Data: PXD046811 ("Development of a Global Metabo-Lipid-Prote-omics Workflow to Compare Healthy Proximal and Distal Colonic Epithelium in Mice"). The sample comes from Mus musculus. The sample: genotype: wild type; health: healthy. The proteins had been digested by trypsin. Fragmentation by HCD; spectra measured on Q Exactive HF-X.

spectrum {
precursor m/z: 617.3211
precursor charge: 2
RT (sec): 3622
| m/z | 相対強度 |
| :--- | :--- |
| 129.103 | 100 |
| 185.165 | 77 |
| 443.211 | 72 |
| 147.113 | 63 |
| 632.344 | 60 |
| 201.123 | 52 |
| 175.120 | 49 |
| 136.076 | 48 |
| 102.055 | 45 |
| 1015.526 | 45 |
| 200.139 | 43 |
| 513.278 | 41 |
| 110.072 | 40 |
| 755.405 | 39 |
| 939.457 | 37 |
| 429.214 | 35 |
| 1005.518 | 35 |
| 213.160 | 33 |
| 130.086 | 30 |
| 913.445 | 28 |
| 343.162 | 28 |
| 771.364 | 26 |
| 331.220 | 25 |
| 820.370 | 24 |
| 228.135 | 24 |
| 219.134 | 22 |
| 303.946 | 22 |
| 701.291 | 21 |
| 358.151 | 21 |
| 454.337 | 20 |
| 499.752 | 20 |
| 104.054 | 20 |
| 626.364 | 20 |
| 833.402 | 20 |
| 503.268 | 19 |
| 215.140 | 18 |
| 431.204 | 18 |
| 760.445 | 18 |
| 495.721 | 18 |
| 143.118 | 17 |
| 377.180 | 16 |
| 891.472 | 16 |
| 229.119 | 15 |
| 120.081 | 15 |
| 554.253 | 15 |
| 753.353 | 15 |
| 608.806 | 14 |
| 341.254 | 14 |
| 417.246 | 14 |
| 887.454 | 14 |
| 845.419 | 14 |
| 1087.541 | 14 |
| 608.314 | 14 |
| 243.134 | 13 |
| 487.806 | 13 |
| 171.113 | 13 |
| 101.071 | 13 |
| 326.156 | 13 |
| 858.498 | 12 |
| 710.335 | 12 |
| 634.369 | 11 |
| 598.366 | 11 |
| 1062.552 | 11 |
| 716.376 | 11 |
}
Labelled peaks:
y_1+ +K	147.113
y_6+	632.344
y_7+ +K	760.445
y_8+ +M	891.472
y_9+ +N	1005.518
y_9++	503.268
b_2+ +DL	229.119
b_3+ +N	343.162
b_10+	1087.541
y_1-H2O+	129.103
y_1-NH3+	130.086
a_2+	201.123
precursor-H2O++	608.314
precursor-NH3++	608.806
imm(M)	104.054
Peptide: DLNMKPGMSLK
Chance of being right: 99%
Chemical formula: C52H92N14O16S2; Calculated mass: 1232.6257 Da; Intensity explained: 29%; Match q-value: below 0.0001; From protein: Galectin-2 (Lgals2, Q9CQW5); Location: 9-19; Species: Mus musculus; Precursor neutral mass: 1232.628 Da; Residues the ladder does not order: D1-L2, P6-L10